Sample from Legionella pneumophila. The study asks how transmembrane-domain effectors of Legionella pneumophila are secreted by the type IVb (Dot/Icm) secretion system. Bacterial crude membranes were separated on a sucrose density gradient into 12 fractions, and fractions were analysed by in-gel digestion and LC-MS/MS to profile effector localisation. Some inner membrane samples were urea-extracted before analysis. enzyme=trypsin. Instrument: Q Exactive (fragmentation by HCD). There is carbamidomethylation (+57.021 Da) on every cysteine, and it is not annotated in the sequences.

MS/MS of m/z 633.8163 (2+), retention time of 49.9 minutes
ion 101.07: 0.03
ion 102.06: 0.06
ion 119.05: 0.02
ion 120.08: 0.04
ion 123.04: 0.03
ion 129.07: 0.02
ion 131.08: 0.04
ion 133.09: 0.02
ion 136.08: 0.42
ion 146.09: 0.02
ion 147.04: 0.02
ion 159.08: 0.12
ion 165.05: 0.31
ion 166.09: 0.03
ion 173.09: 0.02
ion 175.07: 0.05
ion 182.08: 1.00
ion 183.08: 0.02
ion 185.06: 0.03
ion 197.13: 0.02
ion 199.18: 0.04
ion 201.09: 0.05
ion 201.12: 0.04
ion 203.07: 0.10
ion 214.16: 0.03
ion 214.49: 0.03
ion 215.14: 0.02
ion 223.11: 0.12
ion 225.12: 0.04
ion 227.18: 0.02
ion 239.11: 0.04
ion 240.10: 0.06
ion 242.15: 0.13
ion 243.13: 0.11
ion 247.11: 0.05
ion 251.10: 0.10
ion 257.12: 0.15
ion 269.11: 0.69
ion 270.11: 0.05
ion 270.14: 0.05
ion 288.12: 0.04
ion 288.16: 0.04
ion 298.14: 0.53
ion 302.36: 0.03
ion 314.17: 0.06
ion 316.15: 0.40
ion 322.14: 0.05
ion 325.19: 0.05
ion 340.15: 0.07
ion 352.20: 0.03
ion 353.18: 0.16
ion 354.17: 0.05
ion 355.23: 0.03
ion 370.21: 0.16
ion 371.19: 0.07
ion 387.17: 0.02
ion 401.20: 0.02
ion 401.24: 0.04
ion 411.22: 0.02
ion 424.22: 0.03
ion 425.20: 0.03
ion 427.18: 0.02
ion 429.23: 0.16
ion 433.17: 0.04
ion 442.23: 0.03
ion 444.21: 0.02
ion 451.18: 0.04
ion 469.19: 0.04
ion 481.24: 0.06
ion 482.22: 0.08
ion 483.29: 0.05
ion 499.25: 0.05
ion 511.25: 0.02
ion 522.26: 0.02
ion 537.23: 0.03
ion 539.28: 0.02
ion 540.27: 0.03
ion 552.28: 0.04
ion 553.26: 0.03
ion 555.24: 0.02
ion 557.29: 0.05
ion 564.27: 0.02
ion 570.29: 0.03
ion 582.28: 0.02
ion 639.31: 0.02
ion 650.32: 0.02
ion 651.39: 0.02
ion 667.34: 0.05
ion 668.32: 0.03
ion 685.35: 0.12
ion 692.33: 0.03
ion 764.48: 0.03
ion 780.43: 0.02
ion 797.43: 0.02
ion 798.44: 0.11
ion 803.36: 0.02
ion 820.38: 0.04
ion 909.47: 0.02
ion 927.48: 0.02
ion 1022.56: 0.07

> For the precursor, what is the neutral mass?
It is 1265.618 Da, since (m/z − 1.00728) × 2 gives that value.

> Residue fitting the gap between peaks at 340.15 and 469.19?
Between the peaks lies a gap of 129.04, matching glutamate (E), for which the residue mass is 129.04.

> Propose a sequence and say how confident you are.
1. DSLIQQIEASY - 99%

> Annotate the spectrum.
101.07 (imm Q); 102.06 (imm E); 131.08 (internal-AS-CO); 136.08 (imm Y); 159.08 (internal-AS); 173.09 (internal-EA-CO); 175.07 (a2); 182.08 (y1); 183.08 (internal-EA-H2O); 185.06 (b2-H2O); 199.18 (internal-LI-CO); 201.09 (internal-EA); 201.12 (internal-SL); 203.07 (b2); 214.16 (internal-IQ-CO); 215.14 (internal-IE-CO); 225.12 (internal-IE-H2O); 227.18 (internal-LI); 242.15 (internal-IQ); 243.13 (internal-IE); 251.10 (y2-H2O); 257.12 (internal-QQ); 269.11 (y2); 270.11 (internal-EAS-H2O); 288.12 (internal-EAS); 288.16 (a3); 298.14 (b3-H2O); 314.17 (internal-IEA); 316.15 (b3); 322.14 (y3-H2O); 340.15 (y3); 353.18 (internal-QIE-H2O); 355.23 (internal-LIQ); 370.21 (internal-IQQ); 371.19 (internal-QIE); 401.20 (internal-IEAS); 401.24 (a4); 411.22 (b4-H2O); 429.23 (b4); 442.23 (internal-QIEA); 451.18 (y4-H2O); 469.19 (y4); 483.29 (internal-LIQQ); 499.25 (internal-QQIE); 539.28 (b5-H2O); 540.27 (b5-NH3); 557.29 (b5); 564.27 (y5-H2O); 582.28 (y5); 667.34 (b6-H2O); 668.32 (b6-NH3); 685.35 (b6); 692.33 (y6-H2O); 780.43 (b7-H2O); 798.44 (b7); 820.38 (y7-H2O); 909.47 (b8-H2O); 927.48 (b8)

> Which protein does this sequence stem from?
Periplasmic chaperone PpiD (JBJ86_07665, A0AAN5PJ34), residues 593 to 603; the same sequence is also encoded elsewhere (other genes: 5).

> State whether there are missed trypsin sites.
Missed sites: 0.

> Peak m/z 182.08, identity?
At m/z 182.08 the ion is y1, which denotes the last residue (Y), charge 1+.

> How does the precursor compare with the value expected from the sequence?
Expected m/z 633.8142; deviation +3.2 ppm.